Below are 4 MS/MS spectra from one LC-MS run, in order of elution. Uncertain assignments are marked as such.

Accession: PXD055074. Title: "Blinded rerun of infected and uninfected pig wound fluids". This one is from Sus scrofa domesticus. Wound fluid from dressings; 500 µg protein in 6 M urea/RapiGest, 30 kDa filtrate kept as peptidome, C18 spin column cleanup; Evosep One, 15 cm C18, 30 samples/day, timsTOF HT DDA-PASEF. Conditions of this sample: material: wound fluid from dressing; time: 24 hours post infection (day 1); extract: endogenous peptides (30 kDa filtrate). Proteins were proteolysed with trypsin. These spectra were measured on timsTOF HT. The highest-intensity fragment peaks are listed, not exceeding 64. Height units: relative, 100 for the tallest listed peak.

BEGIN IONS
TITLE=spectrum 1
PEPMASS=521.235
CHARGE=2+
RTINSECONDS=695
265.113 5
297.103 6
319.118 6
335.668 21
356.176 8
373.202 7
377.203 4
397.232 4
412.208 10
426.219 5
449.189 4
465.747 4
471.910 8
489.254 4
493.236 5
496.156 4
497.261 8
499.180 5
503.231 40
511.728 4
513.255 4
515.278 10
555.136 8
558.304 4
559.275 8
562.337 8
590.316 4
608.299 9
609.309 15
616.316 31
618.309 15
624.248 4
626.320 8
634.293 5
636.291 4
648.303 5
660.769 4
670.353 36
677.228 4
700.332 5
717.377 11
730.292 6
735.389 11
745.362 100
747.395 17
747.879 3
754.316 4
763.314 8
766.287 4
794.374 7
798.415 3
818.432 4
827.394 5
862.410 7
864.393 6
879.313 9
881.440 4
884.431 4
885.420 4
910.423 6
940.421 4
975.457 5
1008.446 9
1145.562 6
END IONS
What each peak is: none
Top hit: unassigned
Neutral mass: 1040.455 Da

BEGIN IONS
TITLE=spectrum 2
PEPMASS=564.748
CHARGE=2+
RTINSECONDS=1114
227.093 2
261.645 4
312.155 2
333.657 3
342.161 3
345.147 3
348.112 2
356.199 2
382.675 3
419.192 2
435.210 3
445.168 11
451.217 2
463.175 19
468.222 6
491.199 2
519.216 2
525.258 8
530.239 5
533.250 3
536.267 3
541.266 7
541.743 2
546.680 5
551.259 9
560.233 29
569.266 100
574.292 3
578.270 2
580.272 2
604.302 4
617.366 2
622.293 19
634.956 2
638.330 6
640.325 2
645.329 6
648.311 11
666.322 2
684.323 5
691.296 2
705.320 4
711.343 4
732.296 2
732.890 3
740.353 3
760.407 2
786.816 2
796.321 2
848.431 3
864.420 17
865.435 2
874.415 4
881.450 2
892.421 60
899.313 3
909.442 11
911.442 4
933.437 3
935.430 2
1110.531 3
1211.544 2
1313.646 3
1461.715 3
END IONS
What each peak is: none
Top hit: no reliable match
Neutral mass: 1127.481 Da

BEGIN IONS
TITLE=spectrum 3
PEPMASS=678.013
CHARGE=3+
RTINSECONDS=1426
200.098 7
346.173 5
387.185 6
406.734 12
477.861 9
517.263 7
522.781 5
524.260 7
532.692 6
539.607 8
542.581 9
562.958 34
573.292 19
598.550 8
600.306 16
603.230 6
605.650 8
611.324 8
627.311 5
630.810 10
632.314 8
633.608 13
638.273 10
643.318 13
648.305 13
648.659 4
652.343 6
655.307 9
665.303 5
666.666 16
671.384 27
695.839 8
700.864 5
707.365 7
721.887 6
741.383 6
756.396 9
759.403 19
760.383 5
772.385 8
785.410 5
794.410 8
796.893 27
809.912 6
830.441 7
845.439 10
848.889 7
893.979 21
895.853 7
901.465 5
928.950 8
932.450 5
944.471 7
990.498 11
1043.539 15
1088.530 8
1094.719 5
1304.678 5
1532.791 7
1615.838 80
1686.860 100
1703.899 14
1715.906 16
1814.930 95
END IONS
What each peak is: 759.403: y(13)(2+), 785.410: b(9), 707.365: y(12)-17(2+)
Top hit: GIQSAGSLAAWSM[+15.9949]EPVVRR at M+1 25%; KSEPELDLSSIKEIDEAK at M+1 15%
The fragments do not clearly separate these candidates.
Neutral mass: 2031.017 Da (M+1 peak)

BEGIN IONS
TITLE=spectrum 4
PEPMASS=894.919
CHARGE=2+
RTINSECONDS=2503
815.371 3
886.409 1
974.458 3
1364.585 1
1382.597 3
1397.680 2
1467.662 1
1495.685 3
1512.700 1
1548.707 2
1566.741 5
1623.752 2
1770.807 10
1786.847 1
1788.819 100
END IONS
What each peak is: 974.458: y(11), 1397.680: y(15), 1512.700: y(16), 815.371: b(7), 1382.597: b(14), 1495.685: b(15), 1623.752: b(17), 1364.585: b(14)-18, 1548.707: b(16)-18, 886.409: precursor-17(2+), 1788.819: precursor
Top hit: EFDGKTHPGGPGSDLAGF 90%
PTMs: none
Molecular formula: C79H113N21O27
Neutral mass: 1787.823 Da
Specificity: one end was not made by the enzyme
Order not fixed by the main ion series: E1-F2, G4-H7, P8-D14, A16-G17